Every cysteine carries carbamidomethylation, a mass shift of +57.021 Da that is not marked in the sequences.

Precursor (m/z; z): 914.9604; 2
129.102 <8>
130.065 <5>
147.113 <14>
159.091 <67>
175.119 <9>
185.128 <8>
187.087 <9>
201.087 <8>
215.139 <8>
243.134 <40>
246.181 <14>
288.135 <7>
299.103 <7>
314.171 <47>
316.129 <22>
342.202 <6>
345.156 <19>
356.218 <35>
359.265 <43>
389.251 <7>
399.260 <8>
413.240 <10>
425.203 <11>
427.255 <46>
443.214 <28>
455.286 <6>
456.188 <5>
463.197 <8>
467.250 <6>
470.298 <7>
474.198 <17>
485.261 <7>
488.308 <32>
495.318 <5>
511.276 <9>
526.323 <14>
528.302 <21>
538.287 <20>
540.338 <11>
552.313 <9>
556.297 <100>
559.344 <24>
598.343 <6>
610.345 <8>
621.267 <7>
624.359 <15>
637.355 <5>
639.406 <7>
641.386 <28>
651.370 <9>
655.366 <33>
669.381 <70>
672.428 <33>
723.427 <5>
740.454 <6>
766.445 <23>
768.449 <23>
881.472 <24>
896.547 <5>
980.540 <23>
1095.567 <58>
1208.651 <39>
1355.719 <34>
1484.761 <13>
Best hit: SAWEFIDVDTLYTLR, 0.99
Modified residues: none; Chemical formula: C85H125N19O26; Bond coverage: 10 of 14; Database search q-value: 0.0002; Order not shown by the fragments: S1-W3, T10-L11, T13-L14
Annotation: y1 (175.119) | y3 (389.251) | y4 (552.313) | y6 (766.445) | y7 (881.472) | y8 (980.540) | y9 (1095.567) | y10 (1208.651) | y11 (1355.719) | y12 (1484.761) | b3 (345.156) | b4 (474.198) | b5 (621.267) | b4-H2O (456.188) | IDVD internal (443.214) | WEF internal (463.197) | Imm-W (159.091)

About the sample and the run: Proteins were cut into peptides with trypsin. Instrument: Orbitrap Exploris 480 (fragmentation by HCD).